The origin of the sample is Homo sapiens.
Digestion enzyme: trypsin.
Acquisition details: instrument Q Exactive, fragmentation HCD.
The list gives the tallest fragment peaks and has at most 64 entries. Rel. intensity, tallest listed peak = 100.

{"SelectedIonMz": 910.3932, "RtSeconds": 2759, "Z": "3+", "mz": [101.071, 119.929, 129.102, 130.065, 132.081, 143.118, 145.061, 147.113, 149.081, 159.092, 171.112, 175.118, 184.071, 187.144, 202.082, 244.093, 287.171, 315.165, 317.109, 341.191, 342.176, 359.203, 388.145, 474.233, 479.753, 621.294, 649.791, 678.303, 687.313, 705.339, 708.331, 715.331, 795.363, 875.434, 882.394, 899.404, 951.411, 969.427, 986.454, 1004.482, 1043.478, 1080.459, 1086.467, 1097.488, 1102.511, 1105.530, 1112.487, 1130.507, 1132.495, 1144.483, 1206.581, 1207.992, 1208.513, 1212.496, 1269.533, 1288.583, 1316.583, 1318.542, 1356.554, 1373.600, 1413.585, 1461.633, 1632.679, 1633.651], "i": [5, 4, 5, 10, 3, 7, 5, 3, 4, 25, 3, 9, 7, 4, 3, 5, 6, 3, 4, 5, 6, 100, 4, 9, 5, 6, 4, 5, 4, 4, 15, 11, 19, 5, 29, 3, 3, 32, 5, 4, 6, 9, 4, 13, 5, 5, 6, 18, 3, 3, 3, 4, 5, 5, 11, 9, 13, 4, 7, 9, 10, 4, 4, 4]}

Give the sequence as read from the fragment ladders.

Since the precursor at m/z 910.3932 has charge 3+, its neutral mass is 2728.158 Da.

The y ions, taken from the C-terminus, build up from water plus a proton (19.018):
y1 175.118: +156.100 = R
y3 359.203: +184.085 = a gap consistent with P + S
y4 474.233: +115.030 = D
y5 621.294: +147.061 = F
y6 708.331: +87.037 = S
y7 795.363: +87.032 = S
y8 882.394: +87.031 = S
y9 969.427: +87.033 = S
y10 1097.488: +128.061 = Q
y11 1212.496: +115.008 = D
y12 1269.533: +57.037 = G
y13 1356.554: +87.021 = S
y14 1413.585: +57.031 = G
Subtracting the last y ion from MH+: 1315.58 = a gap of unknown composition

b ladder, read from the N-terminal end, beginning with a proton (1.007):
b2 145.061: +144.054 = a gap consistent with G + S
b3 202.082: +57.021 = G
b4 315.165: +113.083 = L/I
b ion 715.331: +400.166 = a gap of unknown composition
b ion 899.404: +184.073 = a gap consistent with P + S
b ion 986.454: +87.050 = S
b ion 1043.478: +57.024 = G
b ion 1130.507: +87.029 = S
b ion 1316.583: +186.076 = W
b ion 1373.600: +57.017 = G
b ion 1632.679: +259.079 = a gap of unknown composition

What the steps support is [gap 144.054]GL[gap 400.166][gap 184.073]SGSWGSGDQSSSSFD[gap 184.085]R; they leave the rest open. Each L may be isoleucine.

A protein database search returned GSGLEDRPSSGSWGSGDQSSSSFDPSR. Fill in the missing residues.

144.054 Da is GS, whose residues add up to 144.053.
400.166 Da is EDR, whose residues add up to 400.171.
184.073 Da is PS, whose residues add up to 184.085.
184.085 Da is PS, whose residues add up to 184.085.
Calculated mass 2728.160 Da; observed 2728.158 Da.

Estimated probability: 99%
Marked peaks:
  101.07 imm(Q)
  143.12 int. GL-CO
  145.06 b2
  159.09 imm(W)
  171.11 int. GL
  175.12 y1
  184.07 b3-H2O
  202.08 b3
  244.09 int. DQ
  287.17 a4
  315.17 b4
  317.11 int. GSGD
  341.19 y3-H2O
  342.18 y3-NH3
  359.20 y3
  388.15 int. SGDQ
  474.23 y4
  621.29 y5
  649.79 b13-H2O++
  678.30 b14-H2O++
  687.31 b14++
  708.33 y6
  715.33 b7
  795.36 y7
  882.39 y8
  899.40 b9
  951.41 y9-H2O
  969.43 y9
  986.45 b10
  1043.48 b11
  1080.46 y10-NH3
  1097.49 y10
  1102.51 a12
  1112.49 b12-H2O
  1130.51 b12
  1207.99 y23++
  1212.50 y11
  1269.53 y12
  1288.58 a13
  1316.58 b13
  1356.55 y13
  1373.60 b14
  1413.59 y14
  1632.68 b17